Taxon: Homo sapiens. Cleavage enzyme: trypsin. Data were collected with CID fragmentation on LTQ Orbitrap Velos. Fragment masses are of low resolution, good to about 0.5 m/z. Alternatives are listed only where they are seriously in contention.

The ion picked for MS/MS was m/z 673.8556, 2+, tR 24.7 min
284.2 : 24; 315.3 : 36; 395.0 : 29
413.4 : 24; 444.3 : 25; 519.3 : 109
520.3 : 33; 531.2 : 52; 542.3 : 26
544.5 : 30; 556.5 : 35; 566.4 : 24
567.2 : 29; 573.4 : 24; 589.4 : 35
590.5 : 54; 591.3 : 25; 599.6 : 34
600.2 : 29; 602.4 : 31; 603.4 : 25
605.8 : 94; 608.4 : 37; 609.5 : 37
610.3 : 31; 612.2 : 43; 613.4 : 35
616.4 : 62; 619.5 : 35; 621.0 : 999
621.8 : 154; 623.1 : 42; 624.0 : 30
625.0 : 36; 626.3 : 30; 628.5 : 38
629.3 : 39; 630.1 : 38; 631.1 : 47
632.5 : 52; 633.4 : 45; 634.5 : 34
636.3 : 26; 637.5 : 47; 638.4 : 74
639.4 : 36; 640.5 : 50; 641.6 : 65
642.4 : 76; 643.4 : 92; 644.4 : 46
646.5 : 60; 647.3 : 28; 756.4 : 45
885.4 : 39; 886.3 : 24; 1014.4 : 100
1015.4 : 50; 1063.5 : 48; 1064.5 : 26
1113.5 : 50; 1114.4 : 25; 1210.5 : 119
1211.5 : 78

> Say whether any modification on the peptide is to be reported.
Yep: a heavy SILAC label on K1 and a heavy SILAC label on K11.

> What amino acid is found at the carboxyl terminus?
The residue is lysine (K).

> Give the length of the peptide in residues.
11 residues.

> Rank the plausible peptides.
* K[Label:13C(6)15N(2)]PVEELTEEEK[Label:13C(6)15N(2)] [99%]

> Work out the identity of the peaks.
| m/z | ion |
|---|---|
| 284.2 | y2+ |
| 444.3 | b4-H2O+ |
| 542.3 | y4+ |
| 591.3 | b5+ |
| 605.8 | y10++ |
| 626.3 | y5-NH3+ |
| 643.4 | y5+ |
| 644.4 | y5+ iso1 |
| 756.4 | y6+ |
| 885.4 | y7+ |
| 886.3 | y7+ iso1 |
| 1014.4 | y8+ |
| 1015.4 | y8+ iso1 |
| 1063.5 | b9+ |
| 1064.5 | b9+ iso1 |
| 1113.5 | y9+ |
| 1114.4 | y9+ iso1 |
| 1210.5 | y10+ |
| 1211.5 | y10+ iso1 |

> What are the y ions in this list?
y2, y4, y5, y6, y7, y8, y9 and y10.

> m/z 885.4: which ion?
The m/z 885.4 peak is y7+, meaning the last 7 residues (ELTEEEK), charge 1+.

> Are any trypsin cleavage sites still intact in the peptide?
Zero missed sites.

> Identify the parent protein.
Small ribosomal subunit protein uS7m (MRPS7, Q9Y2R9), residues 53 to 63.